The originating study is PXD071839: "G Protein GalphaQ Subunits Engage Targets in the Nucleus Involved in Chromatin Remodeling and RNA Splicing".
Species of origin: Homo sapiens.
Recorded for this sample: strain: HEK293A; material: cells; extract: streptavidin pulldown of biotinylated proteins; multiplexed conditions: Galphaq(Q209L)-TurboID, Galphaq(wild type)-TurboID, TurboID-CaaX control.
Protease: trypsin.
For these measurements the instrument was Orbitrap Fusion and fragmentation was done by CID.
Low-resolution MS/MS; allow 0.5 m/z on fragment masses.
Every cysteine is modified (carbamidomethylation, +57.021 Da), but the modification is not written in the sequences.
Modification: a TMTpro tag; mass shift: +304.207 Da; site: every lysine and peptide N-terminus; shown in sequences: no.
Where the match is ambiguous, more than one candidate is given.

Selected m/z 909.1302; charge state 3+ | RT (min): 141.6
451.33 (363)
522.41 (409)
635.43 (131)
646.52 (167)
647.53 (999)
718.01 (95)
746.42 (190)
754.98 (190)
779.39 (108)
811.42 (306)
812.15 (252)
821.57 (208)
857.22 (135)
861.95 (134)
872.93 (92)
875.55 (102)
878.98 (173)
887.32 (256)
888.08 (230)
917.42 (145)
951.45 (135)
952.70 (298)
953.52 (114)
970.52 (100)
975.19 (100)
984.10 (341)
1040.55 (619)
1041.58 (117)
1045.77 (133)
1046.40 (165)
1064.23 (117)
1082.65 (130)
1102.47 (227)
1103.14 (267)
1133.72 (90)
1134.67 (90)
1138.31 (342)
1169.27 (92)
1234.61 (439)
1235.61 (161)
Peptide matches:
1. EATN[Deamidated]DDPWGPSGQLMGEIAK | likely, 80%
Precursor neutral mass: 2724.369 Da
Peaks accounted for:
ion	m/z
y1	451.33
y2	522.41
y3	635.43
b9^2	646.52
y11^2	718.01
y12^2 or y4-18	746.42
y5	821.57
b6	951.45
y6	952.70
y6 iso1	953.52
b19^2	1138.31
b8	1234.61
b8 iso1	1235.61